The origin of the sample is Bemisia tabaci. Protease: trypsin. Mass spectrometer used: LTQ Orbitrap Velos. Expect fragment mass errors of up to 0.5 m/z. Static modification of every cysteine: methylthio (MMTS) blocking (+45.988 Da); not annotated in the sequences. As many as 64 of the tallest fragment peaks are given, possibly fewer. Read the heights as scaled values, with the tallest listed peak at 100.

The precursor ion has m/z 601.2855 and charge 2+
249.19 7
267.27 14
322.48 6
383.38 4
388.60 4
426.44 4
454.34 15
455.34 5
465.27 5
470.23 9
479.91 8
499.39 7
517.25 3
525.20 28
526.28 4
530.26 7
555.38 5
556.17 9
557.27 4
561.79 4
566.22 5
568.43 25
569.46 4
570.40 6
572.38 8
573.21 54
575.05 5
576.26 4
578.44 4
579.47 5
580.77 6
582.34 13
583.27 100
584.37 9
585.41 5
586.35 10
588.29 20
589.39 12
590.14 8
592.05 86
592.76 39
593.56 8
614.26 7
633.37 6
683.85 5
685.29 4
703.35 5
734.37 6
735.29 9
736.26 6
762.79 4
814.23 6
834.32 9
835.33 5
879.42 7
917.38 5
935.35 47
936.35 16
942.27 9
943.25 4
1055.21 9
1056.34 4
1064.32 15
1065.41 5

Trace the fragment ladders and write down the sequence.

Neutral precursor mass: 1200.556 Da, from m/z 601.2855 at charge 2+.

Stepping through the y ions from the C-terminus, beginning from water plus a proton (19.018):
y 517.25: +498.23 = a gap (residues unknown)
y 588.29: +71.04 = A
y 703.35: +115.06 = D
y 834.32: +130.97 = M
y 935.35: +101.03 = T
y 1064.32: +128.97 = E
Remainder from the last y ion to MH+: 137.24 = H

Series: b; read from: N-terminus; start: a proton (1.007):
b 614.26: +613.25 = a gap (residues unknown)
b 814.23: +199.97 = a gap (could be A + E, or L/I + S, or T + V, in either order)
b 942.27: +128.04 = K/Q
MH+ - H2O - last b ion: 241.28 = a gap (could be K/Q + L/I, in either order)

Joining the ladders at b 814.23 and y 517.25: 128.91 = E

Result: HETMDAE(K/Q)(241.28 Da), incomplete where a mass is shown.

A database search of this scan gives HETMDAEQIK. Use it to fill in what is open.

The gap of 241.28 is IK, calculated 241.179.
The whole peptide comes to 1200.544 Da, against 1200.556 measured.

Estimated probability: 0.90
Fragment assignments:
* 517.25 = y4
* 588.29 = y5
* 703.35 = y6
* 834.32 = y7
* 935.35 = y8
* 1064.32 = y9
* 614.26 = b5
* 814.23 = b7
* 942.27 = b8
* 917.38 = y8-H2O
* 592.05 = precursor-H2O²⁺
* 835.33 = y7 isotope
* 936.35 = y8 isotope
* 943.25 = b8 isotope
* 1065.41 = y9 isotope